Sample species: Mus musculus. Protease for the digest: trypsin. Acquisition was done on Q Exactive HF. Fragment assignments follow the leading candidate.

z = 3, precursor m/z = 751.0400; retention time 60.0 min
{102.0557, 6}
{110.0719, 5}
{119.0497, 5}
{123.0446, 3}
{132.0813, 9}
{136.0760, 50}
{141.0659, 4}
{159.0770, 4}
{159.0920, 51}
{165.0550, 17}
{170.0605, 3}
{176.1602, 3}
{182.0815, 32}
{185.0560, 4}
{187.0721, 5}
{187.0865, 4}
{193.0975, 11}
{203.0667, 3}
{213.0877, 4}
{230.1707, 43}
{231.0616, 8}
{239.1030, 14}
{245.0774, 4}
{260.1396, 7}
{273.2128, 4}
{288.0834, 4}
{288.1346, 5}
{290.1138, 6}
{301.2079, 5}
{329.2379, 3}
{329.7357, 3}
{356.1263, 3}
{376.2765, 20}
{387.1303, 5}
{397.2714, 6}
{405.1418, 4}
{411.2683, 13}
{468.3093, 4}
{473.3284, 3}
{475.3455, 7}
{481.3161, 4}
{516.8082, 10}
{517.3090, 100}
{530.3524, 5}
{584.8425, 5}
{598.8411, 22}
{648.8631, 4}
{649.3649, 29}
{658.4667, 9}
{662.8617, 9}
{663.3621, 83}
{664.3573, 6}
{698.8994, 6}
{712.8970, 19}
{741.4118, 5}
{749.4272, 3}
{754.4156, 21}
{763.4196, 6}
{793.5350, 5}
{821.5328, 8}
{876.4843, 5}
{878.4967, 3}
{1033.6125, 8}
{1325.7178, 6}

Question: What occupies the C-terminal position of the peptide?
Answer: That is tyrosine (Y).

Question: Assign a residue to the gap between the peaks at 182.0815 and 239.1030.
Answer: Here the gap is 57.0215, a match for glycine (G) with its residue mass of 57.0215.

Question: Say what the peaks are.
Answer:
y1: 182.0815
y2: 239.1030
b1: 301.2079
b2: 658.4667
b2^2: 329.7357
b3: 821.5328
b3^2: 411.2683
b5: 1033.6125
b5^2: 517.3090
b6^2: 598.8411
b7: 1325.7178
b7^2: 663.3621
b8^2: 712.8970
b9^2: 763.4196
b9-H2O^2: 754.4156
a1: 273.2128
a3: 793.5350
int. AD-CO: 159.0770
int. AD: 187.0721
int. DD-CO: 203.0667
int. PD: 213.0877
int. DD: 231.0616
int. TW-CO: 260.1396
int. DDG: 288.0834
int. TW: 288.1346
E immonium: 102.0557
Y immonium: 136.0760
W immonium: 159.0920
cleaved tag: 230.1707

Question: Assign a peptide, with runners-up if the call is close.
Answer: [+229.1629]-AK[+229.1629]YPDYEVTWADDGY
Conf.: 99%
Runners-up: none

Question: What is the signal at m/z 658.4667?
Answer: m/z 658.4667 is due to b2, that is, the first 2 residues (AK), charge 1+.